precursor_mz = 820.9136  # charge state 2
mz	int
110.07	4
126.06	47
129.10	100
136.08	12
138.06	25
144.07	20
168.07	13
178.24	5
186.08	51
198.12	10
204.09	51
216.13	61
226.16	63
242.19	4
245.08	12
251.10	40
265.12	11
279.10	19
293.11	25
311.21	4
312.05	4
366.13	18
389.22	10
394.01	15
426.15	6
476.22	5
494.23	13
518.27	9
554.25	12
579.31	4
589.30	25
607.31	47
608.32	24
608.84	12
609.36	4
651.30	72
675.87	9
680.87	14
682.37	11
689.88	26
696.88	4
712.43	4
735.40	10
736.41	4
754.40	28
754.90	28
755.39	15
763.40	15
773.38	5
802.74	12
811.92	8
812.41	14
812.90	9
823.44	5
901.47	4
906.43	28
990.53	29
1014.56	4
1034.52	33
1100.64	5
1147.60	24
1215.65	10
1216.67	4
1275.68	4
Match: DYSKIKSPAPKYED
Confidence: 0.99
Modified residues: none
Calculated monoisotopic mass: 1639.8094 Da
Error: +2.0 ppm
Share of listed intensity explained: 60%
Bond coverage: 11 of 13
Protein match: Putative mitochondrial NADH dehydrogenase (Ubiquinone) 1 alpha subcomplex (Q0PXZ1)
Precursor neutral mass: 1639.813 Da
Order not fixed by the main ion series: S7-A9
Fragment matches: 651.30: y5; 226.16: PK internal; 216.13: SK internal; 607.31: b5; 251.10: a2; 1034.52: y9; 990.53: b9; 754.90: b13++ isotope; 754.40: b13++; 906.43: y8; 689.88: b12++; 589.30: b5-H2O; 293.11: YE internal; 1147.60: y10; 279.10: b2; 366.13: b3; 763.40: y13++; 812.41: parent-NH3++; 680.87: b12-H2O++; 494.23: b4; 136.08: Imm-Y; 245.08: y2-H2O; 554.25: y4; 265.12: YE-CO internal; 198.12: SK-H2O internal; 389.22: PKY internal; 735.40: b6; 518.27: PKYE internal; 811.92: parent-H2O++; 426.15: y3; 476.22: b4-H2O; 242.19: KI internal; 1275.68: y11

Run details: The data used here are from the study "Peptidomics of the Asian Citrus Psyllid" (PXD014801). Sample source (organism): Diaphorina citri. The study develops methods to extract endogenous peptides from the Asian citrus psyllid, the insect vector of the bacteria causing Huanglongbing, and describes its native peptidome with a focus on candidate neuropeptides. Phenol, chloroform/methanol and TCA/acetone extraction methods were compared. Peptides extracted with phenol, chloroform/methanol or TCA/acetone methods, separated by centrifugal ultrafiltration, desalted, and analysed by high-resolution LC-MS/MS on an Orbitrap Fusion Lumos. The spectra come from peptides that were not subjected to protease digestion. The spectra were recorded on Orbitrap Fusion Lumos.